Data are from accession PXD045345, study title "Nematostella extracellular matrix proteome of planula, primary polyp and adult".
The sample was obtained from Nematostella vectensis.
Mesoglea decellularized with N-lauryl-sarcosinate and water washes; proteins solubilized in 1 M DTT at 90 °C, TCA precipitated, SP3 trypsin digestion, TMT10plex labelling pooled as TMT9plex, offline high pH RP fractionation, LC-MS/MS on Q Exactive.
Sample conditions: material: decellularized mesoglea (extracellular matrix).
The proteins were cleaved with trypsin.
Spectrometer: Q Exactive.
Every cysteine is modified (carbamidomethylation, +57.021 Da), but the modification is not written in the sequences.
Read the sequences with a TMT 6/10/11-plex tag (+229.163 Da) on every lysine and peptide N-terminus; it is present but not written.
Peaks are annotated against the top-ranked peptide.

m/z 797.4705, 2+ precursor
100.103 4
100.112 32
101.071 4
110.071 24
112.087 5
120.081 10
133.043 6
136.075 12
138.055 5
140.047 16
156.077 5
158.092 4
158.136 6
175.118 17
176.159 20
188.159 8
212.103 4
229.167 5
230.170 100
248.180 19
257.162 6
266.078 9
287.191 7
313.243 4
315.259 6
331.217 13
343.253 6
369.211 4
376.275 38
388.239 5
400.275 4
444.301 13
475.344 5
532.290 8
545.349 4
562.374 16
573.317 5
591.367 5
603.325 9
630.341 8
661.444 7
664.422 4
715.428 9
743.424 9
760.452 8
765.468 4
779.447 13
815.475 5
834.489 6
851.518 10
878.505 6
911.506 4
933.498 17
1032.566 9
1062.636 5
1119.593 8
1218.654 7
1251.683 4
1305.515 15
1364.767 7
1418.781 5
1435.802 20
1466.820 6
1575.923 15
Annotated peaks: {"y1": 376.275, "y2": 475.344, "y3": 562.374, "y4": 661.444, "y5": 851.518, "b1": 287.191, "b2": 388.239, "b4": 573.317, "b5": 630.341, "b6": 743.424, "b7": 933.498, "b8": 1032.566, "b9": 1119.593, "y3-NH3": 545.349, "y5-NH3": 834.489, "a6": 715.428, "Imm-Q": 101.071, "tag ion": 230.170}
Call: GTGQGIW(kyn)VSVK
Confidence in the match: 0.90
Mods: oxidation to kynurenine on W7
Elemental formula: C66[13C]8H122N16[15N]2O20
Theoretical neutral mass: 1592.9292 Da
Mass error: -1.7 ppm
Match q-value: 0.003
Neutral mass: 1592.926 Da